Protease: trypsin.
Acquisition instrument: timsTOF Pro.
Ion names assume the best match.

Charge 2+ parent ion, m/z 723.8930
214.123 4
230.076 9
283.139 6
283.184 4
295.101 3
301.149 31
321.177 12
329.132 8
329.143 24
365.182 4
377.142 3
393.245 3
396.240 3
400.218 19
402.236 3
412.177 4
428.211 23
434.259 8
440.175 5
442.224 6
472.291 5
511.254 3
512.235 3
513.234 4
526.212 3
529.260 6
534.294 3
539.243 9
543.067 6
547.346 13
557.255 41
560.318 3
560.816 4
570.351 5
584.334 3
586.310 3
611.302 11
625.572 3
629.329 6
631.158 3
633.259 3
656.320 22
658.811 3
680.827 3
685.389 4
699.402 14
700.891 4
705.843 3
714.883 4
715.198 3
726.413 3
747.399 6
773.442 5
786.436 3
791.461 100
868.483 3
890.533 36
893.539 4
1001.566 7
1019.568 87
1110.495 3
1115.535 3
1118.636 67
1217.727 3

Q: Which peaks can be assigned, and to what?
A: y3 +SSK (321.177) | y4 +L (434.259) | y5 +L (547.346) | y7 +PF (791.461) | y7^2 (396.240) | y8 +V (890.533) | y9 +E (1019.568) | y10 +V (1118.636) | y11 +V (1217.727) | b3 +N[Deamidated]GG (230.076) | b4 +V (329.143) | b5 +V (428.211) | b6 +E (557.255) | b7 +V (656.320) | y7-H2O (773.442) | y9-H2O (1001.566) | b6-H2O (539.243) | a4 (301.149) | a5 (400.218) | a6 (529.260) | prec-H2O^2 (714.883)

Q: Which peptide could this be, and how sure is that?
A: N[Deamidated]GGVVEVPFLLSSK [confident]